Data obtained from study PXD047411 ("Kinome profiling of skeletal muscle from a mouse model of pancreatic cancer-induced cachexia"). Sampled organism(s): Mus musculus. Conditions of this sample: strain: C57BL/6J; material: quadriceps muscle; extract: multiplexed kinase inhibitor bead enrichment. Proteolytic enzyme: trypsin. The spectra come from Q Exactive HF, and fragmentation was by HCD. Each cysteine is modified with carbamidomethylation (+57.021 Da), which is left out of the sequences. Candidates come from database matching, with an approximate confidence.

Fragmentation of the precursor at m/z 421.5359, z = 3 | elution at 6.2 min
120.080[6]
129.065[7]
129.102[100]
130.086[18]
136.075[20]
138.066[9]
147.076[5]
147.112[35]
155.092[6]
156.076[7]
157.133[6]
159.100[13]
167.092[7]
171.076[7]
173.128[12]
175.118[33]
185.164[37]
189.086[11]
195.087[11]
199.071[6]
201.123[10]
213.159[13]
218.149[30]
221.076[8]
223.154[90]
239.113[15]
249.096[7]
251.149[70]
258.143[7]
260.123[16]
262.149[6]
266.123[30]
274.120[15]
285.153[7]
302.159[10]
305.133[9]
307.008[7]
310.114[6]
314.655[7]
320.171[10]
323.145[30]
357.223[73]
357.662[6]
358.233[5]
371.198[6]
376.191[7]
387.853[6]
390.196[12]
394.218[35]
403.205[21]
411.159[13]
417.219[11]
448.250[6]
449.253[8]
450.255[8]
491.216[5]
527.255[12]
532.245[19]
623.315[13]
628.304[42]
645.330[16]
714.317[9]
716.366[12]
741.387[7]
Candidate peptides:
1. THNGHALDNQR (99%)
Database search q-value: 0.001; From protein: Myosin-binding protein H (Mybph, P70402); Location: 215-225; Protein's organism: Mus musculus; Specificity: one end was not made by the enzyme; Residues whose order the peaks leave open: N3-H5, N9-Q10
Annotated peaks:
120.080[6] = ?
129.065[7] = ?
129.102[100] = ?
130.086[18] = ?
136.075[20] = ?
138.066[9] = ?
147.076[5] = ?
147.112[35] = ?
155.092[6] = ?
156.076[7] = ?
157.133[6] = ?
159.100[13] = ?
167.092[7] = ?
171.076[7] = ?
173.128[12] = ?
175.118[33] = y1
185.164[37] = ?
189.086[11] = ?
195.087[11] = ?
199.071[6] = ?
201.123[10] = ?
213.159[13] = ?
218.149[30] = ?
221.076[8] = ?
223.154[90] = ?
239.113[15] = b2
249.096[7] = ?
251.149[70] = ?
258.143[7] = ?
260.123[16] = ?
262.149[6] = ?
266.123[30] = ?
274.120[15] = b5²⁺
285.153[7] = ?
302.159[10] = ?
305.133[9] = ?
307.008[7] = ?
310.114[6] = ?
314.655[7] = y5-NH3²⁺
320.171[10] = ?
323.145[30] = ?
357.223[73] = ?
357.662[6] = ?
358.233[5] = ?
371.198[6] = ?
376.191[7] = ?
387.853[6] = y10³⁺
390.196[12] = ?
394.218[35] = ?
403.205[21] = ?
411.159[13] = ?
417.219[11] = y3
448.250[6] = ?
449.253[8] = ?
450.255[8] = ?
491.216[5] = ?
527.255[12] = ?
532.245[19] = y4
623.315[13] = ?
628.304[42] = y5-NH3
645.330[16] = y5
714.317[9] = ?
716.366[12] = y6
741.387[7] = ?